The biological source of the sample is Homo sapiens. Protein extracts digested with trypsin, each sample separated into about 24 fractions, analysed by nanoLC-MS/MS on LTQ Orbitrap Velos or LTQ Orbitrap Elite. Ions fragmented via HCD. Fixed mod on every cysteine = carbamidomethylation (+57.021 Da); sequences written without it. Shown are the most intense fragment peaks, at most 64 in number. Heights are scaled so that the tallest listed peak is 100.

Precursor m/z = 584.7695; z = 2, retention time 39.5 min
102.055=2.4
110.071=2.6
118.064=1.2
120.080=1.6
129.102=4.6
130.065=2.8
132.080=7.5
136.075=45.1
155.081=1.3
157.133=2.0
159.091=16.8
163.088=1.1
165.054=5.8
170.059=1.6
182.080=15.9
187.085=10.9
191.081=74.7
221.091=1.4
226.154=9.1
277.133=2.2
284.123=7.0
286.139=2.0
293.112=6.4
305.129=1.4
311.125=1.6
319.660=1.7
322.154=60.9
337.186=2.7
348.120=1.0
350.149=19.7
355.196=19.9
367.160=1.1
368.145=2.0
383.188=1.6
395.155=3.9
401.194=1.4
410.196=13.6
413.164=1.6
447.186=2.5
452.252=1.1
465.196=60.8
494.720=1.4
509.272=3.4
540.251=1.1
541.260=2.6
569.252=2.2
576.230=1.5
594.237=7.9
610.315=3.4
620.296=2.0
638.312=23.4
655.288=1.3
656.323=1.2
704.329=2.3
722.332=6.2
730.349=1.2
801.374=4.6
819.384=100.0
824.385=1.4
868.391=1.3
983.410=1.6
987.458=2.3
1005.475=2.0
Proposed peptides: {"YWPKEPGEY": "99%"}
Mods: none
Molecular formula: C57H73N11O16
Monoisotopic mass: 1167.5237 Da
Precursor error: +0.7 ppm
Backbone bonds with an ion: 8 of 8
Taxon: Homo sapiens
Order not fixed by the main ion series: none
Explained peaks: 182.080 = y1; 311.125 = y2; 368.145 = y3; 465.196 = y4; 594.237 = y5; 722.332 = y6; 819.384 = y7; 410.196 = y7(2+); 1005.475 = y8; 350.149 = b2; 704.329 = b5; 401.194 = b6(2+); 987.458 = b8; 293.112 = y2-H2O; 447.186 = y4-H2O; 576.230 = y5-H2O; 801.374 = y7-H2O; 494.720 = y8-NH3(2+); 322.154 = a2; 155.081 = internal-PG; 226.154 = internal-PK; 284.123 = internal-EPG; 337.186 = internal-PKE-H2O; 355.196 = internal-PKE; 413.164 = internal-EPGE; 509.272 = internal-PKEPG; 638.312 = internal-PKEPGE; 102.055 = imm(E); 136.075 = imm(Y); 159.091 = imm(W)